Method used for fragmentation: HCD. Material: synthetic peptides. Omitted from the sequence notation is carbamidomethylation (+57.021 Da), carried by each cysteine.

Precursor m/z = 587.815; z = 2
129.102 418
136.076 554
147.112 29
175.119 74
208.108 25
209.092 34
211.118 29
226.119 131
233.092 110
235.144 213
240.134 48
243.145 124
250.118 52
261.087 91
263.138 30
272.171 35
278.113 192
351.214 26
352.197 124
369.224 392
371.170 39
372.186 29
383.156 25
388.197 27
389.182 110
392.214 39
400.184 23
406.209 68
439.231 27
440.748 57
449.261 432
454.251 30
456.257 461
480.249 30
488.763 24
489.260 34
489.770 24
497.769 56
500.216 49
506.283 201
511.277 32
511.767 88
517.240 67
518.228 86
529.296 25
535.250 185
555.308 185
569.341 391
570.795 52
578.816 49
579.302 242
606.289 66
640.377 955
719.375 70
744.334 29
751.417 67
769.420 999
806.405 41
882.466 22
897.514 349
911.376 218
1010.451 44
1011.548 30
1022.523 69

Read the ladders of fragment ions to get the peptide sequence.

Precursor at m/z 587.815 and 2+, hence neutral mass 1173.615 Da.

Beginning at water plus a proton (19.018), read the y ions from the C-terminus:
y1 175.119: +156.101 = R
y2 272.171: +97.052 = P
y3 369.224: +97.053 = P
y4 456.257: +87.033 = S
y5 569.341: +113.084 = L/I
y6 640.377: +71.036 = A
y7 769.420: +129.043 = E
y8 897.514: +128.094 = K
y9 1011.548: +114.034 = N
The gap from the last y ion to the whole peptide (MH+) is 163.07, which corresponds to Y

In the b series, reading runs from the N-terminus and begins at a proton (1.007):
b2 278.113: +277.106 = a gap that could be N + Y
b3 406.209: +128.096 = K
b4 535.250: +129.041 = E
b5 606.289: +71.039 = A
b6 719.375: +113.086 = L/I
b7 806.405: +87.030 = S
Difference between MH+ less water and the last b ion: 350.21 = an open gap

matched_peptide = YNKEALSPPR; calculated_mass = 1173.614 Da. These steps cannot tell L from I.

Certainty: very high
Annotation: 175.119 y1, 272.171 y2, 369.224 y3, 456.257 y4, 569.341 y5, 640.377 y6, 769.420 y7, 897.514 y8, 449.261 y8^2+, 1011.548 y9, 506.283 y9^2+, 278.113 b2, 406.209 b3, 535.250 b4, 606.289 b5, 719.375 b6, 806.405 b7, 351.214 y3-18, 352.197 y3-17, 439.231 y4-17, 440.748 y8-17^2+, 497.769 y9-17^2+, 261.087 b2-17, 388.197 b3-18, 389.182 b3-17, 517.240 b4-18, 518.228 b4-17, 250.118 a2, 579.302 parent-17^2+, 243.145 int(NK), 372.186 int(NKE), 136.076 immonium Y